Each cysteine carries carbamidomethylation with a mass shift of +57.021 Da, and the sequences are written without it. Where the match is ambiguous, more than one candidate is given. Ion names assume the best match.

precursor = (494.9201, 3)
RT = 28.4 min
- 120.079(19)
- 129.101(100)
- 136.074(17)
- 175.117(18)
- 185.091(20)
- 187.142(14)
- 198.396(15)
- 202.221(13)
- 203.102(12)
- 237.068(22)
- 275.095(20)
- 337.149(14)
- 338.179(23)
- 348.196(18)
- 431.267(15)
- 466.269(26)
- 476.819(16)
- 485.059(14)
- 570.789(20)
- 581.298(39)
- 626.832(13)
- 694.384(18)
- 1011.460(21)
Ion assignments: y1 +R at 175.117, y2 +Y at 338.179, y3 +K at 466.269, y4 +D at 581.298, y5 +L at 694.384, y8 +DSD at 1011.460, y10 2+ +LK at 626.832, a2 at 203.102, Imm-Y at 136.074
Proposed sequence: ETLKDSDLDKYR, confident
Modifications: none
Formula: C63H103N17O24
Calculated monoisotopic mass: 1481.7362 Da
Precursor mass error: +1.5 ppm
Cleavages seen: 7 of 11
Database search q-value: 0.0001
Observed mass: 1481.738 Da

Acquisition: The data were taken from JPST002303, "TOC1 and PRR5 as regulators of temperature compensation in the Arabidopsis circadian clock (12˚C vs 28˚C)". The origin of the sample is Arabidopsis thaliana. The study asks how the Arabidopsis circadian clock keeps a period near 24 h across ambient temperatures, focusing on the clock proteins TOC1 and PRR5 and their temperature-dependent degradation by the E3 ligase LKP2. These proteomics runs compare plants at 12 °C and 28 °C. The digestion used trypsin. Spectra were acquired by HCD fragmentation; the instrument was Orbitrap Exploris 480.